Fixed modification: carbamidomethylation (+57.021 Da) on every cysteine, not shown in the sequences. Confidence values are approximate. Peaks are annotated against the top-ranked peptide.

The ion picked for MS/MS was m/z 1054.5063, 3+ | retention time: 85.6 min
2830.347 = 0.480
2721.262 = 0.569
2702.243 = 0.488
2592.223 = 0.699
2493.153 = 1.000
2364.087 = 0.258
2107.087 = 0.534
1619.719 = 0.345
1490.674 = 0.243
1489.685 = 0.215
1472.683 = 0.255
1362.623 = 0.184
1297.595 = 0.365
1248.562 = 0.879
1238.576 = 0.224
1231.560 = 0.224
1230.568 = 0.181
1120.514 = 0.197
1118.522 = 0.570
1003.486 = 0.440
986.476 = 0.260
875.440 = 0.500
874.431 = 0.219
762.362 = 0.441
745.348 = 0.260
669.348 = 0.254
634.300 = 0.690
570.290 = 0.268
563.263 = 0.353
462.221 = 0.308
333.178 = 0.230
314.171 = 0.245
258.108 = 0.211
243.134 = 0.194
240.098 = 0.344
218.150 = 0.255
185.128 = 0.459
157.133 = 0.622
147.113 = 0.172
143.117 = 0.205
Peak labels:
y1 147.113
y2 218.150
y3 333.178
y4 462.221
y5 563.263
y6 634.300
y7 762.362
y8 875.440
y11 1248.562
y13 1490.674
y14 1619.719
y20 2364.087
y21 2493.153
y22 2592.223
b2 185.128
b3 314.171
b5 570.290
b6 669.348
b25++ 1472.683
y7-NH3 745.348
y9-H2O 986.476
y11-H2O 1230.568
y21-NH3++ 1238.576
y23-H2O 2702.243
y24-H2O 2830.347
a2 157.133
internal EQ-H2O 240.098
internal LE 243.134
internal EQ 258.108
Candidate sequences:
1) ALEQQVEEMK(+14.02)TQLEELEDELQATEDAK, about even, 55%
2) ALEQQVEE(+14.02)MKTQLEELEDELQATEDAK, less likely, 15%
3) ALEQQVE(+14.02)EMKTQLEELEDELQATEDAK, less likely, 10%
The site of the modification is ambiguous.
Protein match: Myosin-9 (MYH9, P35579)
Position in protein: 1529-1555
Species: Homo sapiens
Observed mass: 3160.497 Da

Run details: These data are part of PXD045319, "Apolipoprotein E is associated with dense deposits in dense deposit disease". Origin (species): Homo sapiens. The sample: material: laser-microdissected glomeruli (FFPE kidney biopsy). The proteins were cleaved with trypsin.